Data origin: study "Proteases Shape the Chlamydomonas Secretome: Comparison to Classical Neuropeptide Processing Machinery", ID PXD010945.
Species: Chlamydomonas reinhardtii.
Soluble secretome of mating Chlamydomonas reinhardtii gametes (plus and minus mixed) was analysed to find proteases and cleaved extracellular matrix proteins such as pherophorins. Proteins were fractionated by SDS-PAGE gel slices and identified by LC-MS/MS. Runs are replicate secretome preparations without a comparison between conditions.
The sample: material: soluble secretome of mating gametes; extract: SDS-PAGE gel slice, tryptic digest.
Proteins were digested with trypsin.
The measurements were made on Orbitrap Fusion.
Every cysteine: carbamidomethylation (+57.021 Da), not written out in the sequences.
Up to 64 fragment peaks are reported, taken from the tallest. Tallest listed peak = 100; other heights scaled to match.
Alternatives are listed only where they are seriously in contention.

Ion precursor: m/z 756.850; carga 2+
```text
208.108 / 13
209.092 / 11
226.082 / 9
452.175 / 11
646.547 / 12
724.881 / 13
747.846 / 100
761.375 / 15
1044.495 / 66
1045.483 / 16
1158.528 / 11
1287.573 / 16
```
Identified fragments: b2-H2O at 208.108 | b2-NH3 at 209.092 | b4-NH3 at 452.175 | p-H2O++ at 747.846 | y6 at 761.375 | y9 at 1044.495 | y10 at 1158.528 | y11 at 1287.573
Putative IDs:
  QPENPADQEESLR: high
Modifications: none
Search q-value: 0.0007
Taxon: Chlamydomonas reinhardtii
Neutral mass: 1511.685 Da
Order taken from the database: Q1-P2, P5-D7, Q8-R13